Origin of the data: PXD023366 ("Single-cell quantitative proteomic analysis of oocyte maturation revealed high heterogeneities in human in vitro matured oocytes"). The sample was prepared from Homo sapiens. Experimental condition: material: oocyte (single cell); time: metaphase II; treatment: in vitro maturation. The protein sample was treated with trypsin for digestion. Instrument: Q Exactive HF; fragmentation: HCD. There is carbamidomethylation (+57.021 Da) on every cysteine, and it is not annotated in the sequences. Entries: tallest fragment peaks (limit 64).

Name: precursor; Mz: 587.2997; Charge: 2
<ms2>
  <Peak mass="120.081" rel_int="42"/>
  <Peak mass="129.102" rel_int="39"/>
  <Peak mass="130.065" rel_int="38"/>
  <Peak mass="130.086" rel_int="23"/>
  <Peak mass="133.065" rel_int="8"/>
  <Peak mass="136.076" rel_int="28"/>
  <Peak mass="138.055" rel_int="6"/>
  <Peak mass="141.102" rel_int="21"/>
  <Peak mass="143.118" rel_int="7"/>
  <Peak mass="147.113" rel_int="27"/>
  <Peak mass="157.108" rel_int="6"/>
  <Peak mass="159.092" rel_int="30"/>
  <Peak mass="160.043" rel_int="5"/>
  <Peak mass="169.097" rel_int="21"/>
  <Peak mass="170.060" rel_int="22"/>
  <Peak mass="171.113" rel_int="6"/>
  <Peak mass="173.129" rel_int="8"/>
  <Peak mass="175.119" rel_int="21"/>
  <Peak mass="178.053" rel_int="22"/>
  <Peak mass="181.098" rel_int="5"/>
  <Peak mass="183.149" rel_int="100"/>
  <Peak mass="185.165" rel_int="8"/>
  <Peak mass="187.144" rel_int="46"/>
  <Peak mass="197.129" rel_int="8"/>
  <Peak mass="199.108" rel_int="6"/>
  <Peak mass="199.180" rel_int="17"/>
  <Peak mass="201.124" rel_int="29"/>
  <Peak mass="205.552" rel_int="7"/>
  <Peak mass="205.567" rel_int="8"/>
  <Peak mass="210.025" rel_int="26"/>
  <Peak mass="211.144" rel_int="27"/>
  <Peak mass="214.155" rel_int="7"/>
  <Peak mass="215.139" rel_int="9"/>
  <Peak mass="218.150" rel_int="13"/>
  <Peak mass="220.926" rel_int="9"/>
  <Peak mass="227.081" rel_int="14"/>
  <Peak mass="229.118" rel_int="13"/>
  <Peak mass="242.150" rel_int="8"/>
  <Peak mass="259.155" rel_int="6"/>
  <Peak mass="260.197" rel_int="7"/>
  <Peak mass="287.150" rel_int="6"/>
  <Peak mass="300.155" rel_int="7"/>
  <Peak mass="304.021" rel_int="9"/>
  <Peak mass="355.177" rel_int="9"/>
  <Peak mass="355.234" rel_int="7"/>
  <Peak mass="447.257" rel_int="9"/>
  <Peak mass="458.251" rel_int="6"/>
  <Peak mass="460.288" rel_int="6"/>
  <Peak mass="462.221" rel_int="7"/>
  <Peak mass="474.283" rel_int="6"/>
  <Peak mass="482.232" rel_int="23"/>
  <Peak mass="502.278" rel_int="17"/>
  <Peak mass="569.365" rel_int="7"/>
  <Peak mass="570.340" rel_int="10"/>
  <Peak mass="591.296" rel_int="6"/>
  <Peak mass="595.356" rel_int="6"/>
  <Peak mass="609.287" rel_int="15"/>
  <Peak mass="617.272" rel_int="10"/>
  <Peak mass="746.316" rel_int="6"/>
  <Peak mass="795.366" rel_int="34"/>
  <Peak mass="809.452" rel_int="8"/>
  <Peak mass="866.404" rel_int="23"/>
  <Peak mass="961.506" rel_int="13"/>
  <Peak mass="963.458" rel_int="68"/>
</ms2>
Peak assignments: 120.081: imm. F; 129.102: y1-H2O; 130.086: y1-NH3; 141.102: internal PA-CO; 147.113: y1; 159.092: imm. W; 169.097: internal PA; 183.149: a2; 201.124: y2-NH3; 211.144: b2; 218.150: y2; 355.177: internal PAW; 462.221: y4; 482.232: y8^2; 609.287: y5; 617.272: internal PAWFD; 746.316: internal PAWFDE; 795.366: y6; 866.404: y7; 963.458: y8
Rank 1: PLPAWFDEAK
Estimated probability: 0.99
Modified residues: none
Explained intensity: 53%
Bonds covered: 7 of 9
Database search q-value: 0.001
From protein: Tissue alpha-L-fucosidase (FUCA1, P04066)
Location: 48-57
Precursor neutral mass: 1172.585 Da
Residues the ladder does not order: P1-L2, D7-E8